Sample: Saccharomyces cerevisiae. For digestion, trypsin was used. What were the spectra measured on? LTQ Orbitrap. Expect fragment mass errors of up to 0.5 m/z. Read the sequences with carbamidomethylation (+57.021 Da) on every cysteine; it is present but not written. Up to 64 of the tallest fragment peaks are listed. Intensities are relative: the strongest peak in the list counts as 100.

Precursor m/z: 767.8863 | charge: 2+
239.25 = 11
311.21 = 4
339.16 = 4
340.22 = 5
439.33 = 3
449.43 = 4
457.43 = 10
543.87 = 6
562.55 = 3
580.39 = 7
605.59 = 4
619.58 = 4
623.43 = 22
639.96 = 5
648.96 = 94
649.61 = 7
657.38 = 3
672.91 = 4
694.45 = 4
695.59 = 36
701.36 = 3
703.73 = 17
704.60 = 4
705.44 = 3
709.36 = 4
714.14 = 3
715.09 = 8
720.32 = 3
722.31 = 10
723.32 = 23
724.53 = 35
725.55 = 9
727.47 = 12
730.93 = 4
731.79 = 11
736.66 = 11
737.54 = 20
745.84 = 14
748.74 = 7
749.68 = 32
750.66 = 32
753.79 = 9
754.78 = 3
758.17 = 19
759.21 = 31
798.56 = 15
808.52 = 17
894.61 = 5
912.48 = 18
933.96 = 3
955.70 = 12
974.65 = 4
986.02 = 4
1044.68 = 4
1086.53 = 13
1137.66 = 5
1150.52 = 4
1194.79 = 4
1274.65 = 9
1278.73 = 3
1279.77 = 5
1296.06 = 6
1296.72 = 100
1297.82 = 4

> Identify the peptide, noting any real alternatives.
1. THPLMFANPQHNK	99%

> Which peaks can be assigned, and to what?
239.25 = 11 [b2]
311.21 = 4 [n/a]
339.16 = 4 [n/a]
340.22 = 5 [n/a]
439.33 = 3 [n/a]
449.43 = 4 [b4]
457.43 = 10 [n/a]
543.87 = 6 [y9 2+]
562.55 = 3 [b5-H2O]
580.39 = 7 [b5]
605.59 = 4 [n/a]
619.58 = 4 [n/a]
623.43 = 22 [y5]
639.96 = 5 [n/a]
648.96 = 94 [y11 2+]
649.61 = 7 [n/a]
657.38 = 3 [n/a]
672.91 = 4 [n/a]
694.45 = 4 [n/a]
695.59 = 36 [n/a]
701.36 = 3 [n/a]
703.73 = 17 [n/a]
704.60 = 4 [n/a]
705.44 = 3 [n/a]
709.36 = 4 [b6-H2O]
714.14 = 3 [n/a]
715.09 = 8 [n/a]
720.32 = 3 [n/a]
722.31 = 10 [n/a]
723.32 = 23 [n/a]
724.53 = 35 [n/a]
725.55 = 9 [n/a]
727.47 = 12 [b6]
730.93 = 4 [n/a]
731.79 = 11 [n/a]
736.66 = 11 [n/a]
737.54 = 20 [y6]
745.84 = 14 [n/a]
748.74 = 7 [n/a]
749.68 = 32 [n/a]
750.66 = 32 [n/a]
753.79 = 9 [n/a]
754.78 = 3 [n/a]
758.17 = 19 [n/a]
759.21 = 31 [prec-H2O 2+]
798.56 = 15 [b7]
808.52 = 17 [y7]
894.61 = 5 [b8-H2O]
912.48 = 18 [b8]
933.96 = 3 [n/a]
955.70 = 12 [y8]
974.65 = 4 [n/a]
986.02 = 4 [n/a]
1044.68 = 4 [n/a]
1086.53 = 13 [y9]
1137.66 = 5 [b10]
1150.52 = 4 [n/a]
1194.79 = 4 [n/a]
1274.65 = 9 [b11]
1278.73 = 3 [y11-H2O]
1279.77 = 5 [y11-NH3]
1296.06 = 6 [n/a]
1296.72 = 100 [y11]
1297.82 = 4 [y11 iso1]

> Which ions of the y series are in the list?
y5, y6, y7, y8, y9 and y11.

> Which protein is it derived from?
Kelch repeat-containing protein 3 (KEL3, Q08979), residues 80 to 92.